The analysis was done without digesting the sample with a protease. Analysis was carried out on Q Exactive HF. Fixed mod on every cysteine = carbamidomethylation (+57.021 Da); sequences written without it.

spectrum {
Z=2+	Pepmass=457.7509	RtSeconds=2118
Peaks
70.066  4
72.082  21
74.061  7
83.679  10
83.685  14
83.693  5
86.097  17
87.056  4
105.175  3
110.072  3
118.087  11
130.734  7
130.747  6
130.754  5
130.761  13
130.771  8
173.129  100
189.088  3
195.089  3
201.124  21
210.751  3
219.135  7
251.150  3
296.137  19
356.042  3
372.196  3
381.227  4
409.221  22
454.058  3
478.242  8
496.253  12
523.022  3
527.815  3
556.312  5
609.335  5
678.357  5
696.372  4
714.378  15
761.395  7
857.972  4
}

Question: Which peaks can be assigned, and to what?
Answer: 118.087 y1 +V; 219.135 y2 +T; 556.312 y5 +HIS; 714.378 y7 +TG; 201.124 b2 +SL; 496.253 b5 +TGH; 609.335 b6 +I; 696.372 b7 +S; 478.242 b5-H2O; 678.357 b7-H2O; 173.129 a2; 189.088 int. ST; 195.089 int. GH; 251.150 int. HI; 296.137 int. TGH; 409.221 int. LTGH; 72.082 Imm-V; 74.061 Imm-T; 86.097 Imm-L/I; 110.072 Imm-H

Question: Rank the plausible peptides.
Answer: SLTGHISTV (confidence 99%)

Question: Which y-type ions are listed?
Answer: y1, y2, y5 and y7.

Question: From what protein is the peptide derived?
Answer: Pleiotropic regulator 1 (PLRG1, O43660), residues 241 to 249.

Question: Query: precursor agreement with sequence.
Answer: The calculated value is m/z 457.7507, and the resulting error is +0.4 ppm.

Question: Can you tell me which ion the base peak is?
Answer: m/z 173.129 is labelled a2, which refers to the first 2 residues (SL), charge 1+, minus CO.